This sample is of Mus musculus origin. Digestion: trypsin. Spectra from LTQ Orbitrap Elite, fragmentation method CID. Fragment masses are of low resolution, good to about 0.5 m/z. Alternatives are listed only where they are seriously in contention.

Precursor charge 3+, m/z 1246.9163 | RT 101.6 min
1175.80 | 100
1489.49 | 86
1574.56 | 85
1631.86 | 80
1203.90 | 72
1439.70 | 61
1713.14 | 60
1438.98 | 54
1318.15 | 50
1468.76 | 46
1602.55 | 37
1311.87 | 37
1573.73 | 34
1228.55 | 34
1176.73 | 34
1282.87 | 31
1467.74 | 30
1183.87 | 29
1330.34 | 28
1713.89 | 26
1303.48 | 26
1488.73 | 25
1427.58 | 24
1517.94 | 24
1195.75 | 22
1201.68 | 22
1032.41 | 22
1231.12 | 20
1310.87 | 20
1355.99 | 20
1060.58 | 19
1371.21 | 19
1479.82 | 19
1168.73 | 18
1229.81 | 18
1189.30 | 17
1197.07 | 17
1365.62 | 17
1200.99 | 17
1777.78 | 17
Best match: no confident match
Neutral mass: 3737.727 Da